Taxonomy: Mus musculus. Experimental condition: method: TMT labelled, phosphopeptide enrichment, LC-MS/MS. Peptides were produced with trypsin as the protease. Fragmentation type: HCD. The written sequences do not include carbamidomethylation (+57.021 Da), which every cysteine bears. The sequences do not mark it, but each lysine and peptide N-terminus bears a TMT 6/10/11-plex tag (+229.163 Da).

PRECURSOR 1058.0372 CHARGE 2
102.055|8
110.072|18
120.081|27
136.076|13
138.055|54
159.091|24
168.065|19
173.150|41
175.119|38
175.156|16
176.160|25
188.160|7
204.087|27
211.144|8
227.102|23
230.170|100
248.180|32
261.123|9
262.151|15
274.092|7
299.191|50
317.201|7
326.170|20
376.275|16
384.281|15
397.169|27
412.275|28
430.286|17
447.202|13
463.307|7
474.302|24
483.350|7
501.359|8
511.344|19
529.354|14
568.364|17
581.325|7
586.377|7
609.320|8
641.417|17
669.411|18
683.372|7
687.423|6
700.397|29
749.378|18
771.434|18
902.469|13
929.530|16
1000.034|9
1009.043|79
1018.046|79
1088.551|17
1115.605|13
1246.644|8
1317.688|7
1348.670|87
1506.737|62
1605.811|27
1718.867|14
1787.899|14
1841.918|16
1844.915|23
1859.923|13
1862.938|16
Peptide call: S[+79.9663]LVGTPYWMAPEVISR
Conf.: 99%
Could also be: n/a
Calculated monoisotopic mass: 2114.0475 Da
Mass error: +5.9 ppm
Share of listed intensity explained: 56%
Residues the ladder does not order: G4-T5, P6-Y7, P11-E12, V13-I14
Fragment annotation:
imm(E): 102.055
imm(Y): 136.076
imm(W): 159.091
y1: 175.119
int. PE: 227.102
whole tag: 230.170
int. PY: 261.123
y2: 262.151
int. PEV: 326.170
b1: 397.169
b2-H3PO4: 412.275
int. PYW: 447.202
y4: 474.302
b3-H3PO4: 511.344
b4-H3PO4: 568.364
a3: 581.325
b3: 609.320
b5-H3PO4: 669.411
y6-NH3: 683.372
y6: 700.397
b5-H2O: 749.378
y7: 771.434
y8: 902.469
b7-H3PO4: 929.530
precursor-H3PO4++: 1009.043
y9: 1088.551
b8-H3PO4: 1115.605
b9-H3PO4: 1246.644
b10-H3PO4: 1317.688
y11: 1348.670
y13: 1506.737
y14: 1605.811